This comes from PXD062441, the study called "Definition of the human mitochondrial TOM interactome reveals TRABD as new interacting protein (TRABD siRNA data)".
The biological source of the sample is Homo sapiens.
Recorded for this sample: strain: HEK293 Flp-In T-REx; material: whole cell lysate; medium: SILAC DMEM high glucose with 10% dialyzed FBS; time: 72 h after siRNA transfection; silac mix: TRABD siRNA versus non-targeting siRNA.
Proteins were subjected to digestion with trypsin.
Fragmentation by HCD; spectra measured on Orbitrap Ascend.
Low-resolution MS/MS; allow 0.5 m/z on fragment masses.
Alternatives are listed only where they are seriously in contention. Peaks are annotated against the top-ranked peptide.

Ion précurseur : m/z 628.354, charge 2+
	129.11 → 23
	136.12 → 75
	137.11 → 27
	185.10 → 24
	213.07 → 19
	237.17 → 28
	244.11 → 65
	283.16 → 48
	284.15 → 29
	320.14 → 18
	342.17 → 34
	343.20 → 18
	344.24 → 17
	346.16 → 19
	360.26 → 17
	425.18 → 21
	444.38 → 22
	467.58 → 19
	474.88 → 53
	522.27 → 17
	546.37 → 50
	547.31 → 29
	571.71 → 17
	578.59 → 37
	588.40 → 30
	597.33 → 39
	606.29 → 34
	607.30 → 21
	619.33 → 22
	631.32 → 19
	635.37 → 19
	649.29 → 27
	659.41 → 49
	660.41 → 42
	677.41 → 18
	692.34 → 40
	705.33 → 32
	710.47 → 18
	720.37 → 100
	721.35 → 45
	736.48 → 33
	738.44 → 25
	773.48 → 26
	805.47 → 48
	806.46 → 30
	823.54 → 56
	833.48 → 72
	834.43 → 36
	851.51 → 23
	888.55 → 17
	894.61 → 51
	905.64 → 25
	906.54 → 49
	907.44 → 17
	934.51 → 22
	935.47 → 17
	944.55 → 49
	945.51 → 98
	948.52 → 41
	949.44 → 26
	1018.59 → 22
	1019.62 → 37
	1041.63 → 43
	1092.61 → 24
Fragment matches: 185.10 y1, 522.27 y4, 635.37 y5, 736.48 y6, 823.54 y7, 894.61 y8, 1041.63 y9, 619.33 precursor-H2O++
Matches:
1) LTFASTLSHLR[+10.0083] [good, 90%]
Chemical formula: C50[13C]6H92N12[15N]4O16; Explained intensity: 12%; Bond coverage: 7 of 10; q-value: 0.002; Protein match: DNA-directed RNA polymerase II subunit RPB2 (POLR2B, P30876); Stretches of unproven order: L1-T2, S8-L10